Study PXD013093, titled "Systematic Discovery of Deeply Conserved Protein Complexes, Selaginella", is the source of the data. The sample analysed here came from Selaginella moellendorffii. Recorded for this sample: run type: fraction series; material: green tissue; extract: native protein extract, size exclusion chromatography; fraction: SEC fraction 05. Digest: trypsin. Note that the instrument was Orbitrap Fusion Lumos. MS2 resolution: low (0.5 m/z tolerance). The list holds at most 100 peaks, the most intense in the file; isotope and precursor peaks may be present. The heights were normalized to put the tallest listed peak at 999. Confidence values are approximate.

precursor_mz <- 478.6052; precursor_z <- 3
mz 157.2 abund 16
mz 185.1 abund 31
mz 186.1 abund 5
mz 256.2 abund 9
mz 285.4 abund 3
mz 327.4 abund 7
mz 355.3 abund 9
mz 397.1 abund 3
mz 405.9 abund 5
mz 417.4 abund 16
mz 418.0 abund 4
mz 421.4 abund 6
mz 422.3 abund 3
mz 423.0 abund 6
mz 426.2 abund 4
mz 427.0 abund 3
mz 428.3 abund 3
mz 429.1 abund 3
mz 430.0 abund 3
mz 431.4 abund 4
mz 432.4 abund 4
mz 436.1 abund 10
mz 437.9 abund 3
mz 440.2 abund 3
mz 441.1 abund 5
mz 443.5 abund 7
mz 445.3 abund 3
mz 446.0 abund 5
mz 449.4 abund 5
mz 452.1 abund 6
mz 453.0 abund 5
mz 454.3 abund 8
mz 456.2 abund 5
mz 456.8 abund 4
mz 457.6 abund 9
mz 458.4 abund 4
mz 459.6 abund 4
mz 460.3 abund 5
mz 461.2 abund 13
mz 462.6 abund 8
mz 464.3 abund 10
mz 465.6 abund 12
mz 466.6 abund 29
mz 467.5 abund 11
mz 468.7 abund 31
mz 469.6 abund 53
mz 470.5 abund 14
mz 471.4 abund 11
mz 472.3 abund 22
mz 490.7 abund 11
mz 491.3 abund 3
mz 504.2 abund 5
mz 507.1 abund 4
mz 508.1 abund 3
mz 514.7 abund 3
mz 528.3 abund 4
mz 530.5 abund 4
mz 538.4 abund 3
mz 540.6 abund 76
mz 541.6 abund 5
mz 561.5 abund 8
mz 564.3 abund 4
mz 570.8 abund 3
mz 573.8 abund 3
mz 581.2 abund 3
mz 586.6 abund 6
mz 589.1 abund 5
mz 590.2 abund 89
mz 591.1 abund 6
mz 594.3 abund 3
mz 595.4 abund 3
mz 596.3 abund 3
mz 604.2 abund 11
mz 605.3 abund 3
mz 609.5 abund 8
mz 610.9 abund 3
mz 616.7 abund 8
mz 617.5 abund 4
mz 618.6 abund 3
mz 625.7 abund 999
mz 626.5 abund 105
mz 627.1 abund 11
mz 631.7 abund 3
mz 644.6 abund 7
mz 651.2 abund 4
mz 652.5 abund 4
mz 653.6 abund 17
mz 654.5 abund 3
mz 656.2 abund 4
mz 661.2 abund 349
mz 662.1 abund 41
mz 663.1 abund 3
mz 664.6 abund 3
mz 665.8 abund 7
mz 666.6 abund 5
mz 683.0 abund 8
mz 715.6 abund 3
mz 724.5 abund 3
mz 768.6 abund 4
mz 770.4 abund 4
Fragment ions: y8++ = 540.6 | y9++ +V = 590.2 | y10++ +A = 625.7 | y11++ +A = 661.2 | b2 +IA = 185.1
First choice: IAAVVQHEWRPK (highly likely)
Mods: none
Elemental formula: C66H104N20O16
Monoisotopic mass: 1432.7939 Da
Precursor mass error: -0.1 ppm
Explained intensity: 66%
Backbone bonds with an ion: 4 of 11
Order taken from the database: V5-K12